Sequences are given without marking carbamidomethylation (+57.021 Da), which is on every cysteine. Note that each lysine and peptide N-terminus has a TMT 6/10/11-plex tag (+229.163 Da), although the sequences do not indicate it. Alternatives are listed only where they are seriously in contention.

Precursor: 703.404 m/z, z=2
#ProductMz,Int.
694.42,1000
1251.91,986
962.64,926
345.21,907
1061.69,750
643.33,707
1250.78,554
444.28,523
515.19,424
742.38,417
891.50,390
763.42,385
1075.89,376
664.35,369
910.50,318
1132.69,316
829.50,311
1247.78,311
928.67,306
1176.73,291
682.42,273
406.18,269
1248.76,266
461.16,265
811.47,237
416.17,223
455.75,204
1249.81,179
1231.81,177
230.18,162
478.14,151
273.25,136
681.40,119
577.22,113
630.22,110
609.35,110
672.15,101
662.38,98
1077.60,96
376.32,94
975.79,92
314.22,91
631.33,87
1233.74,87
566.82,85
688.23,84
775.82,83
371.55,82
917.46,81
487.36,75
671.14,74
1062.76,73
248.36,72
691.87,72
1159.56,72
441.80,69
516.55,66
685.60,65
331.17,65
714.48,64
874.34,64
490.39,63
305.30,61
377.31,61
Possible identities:
  DVAQVSVFGVR [confident, 99%]
PTMs: only the fixed ones
Formula: C60[13C]4H105N16[15N]O18
Calculated mass: 1404.7928 Da
Bond coverage: 10 of 10
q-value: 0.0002
Protein's organism: Paratrimastix pyriformis
Observed mass: 1404.793 Da
Fragment assignments:
y3 331.17
y4 478.14
y5 577.22
y6 664.35
y7 763.42
y8 891.50
y9 962.64
y10 1061.69
b1 345.21
b2 444.28
b3 515.19
b4 643.33
b5 742.38
b6 829.50
b7 928.67
b9 1132.69
b10 1231.81
y3-NH3 314.22
y4-NH3 461.16
y8-NH3 874.34
b6-H2O 811.47
b7-H2O 910.50
a2 416.17
a3 487.36
a5 714.48
p-H2O++ 694.42
y10 M+1 1062.76

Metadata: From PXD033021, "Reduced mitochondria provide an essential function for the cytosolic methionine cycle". Derived from Paratrimastix pyriformis. Experimental condition: material: cells; tmt channels: differential centrifugation subcellular fractions (LOPIT). Digestion: trypsin. Mass spectrometer Orbitrap Fusion, fragmentation CID. Fragment m/z values are accurate only to about 0.5.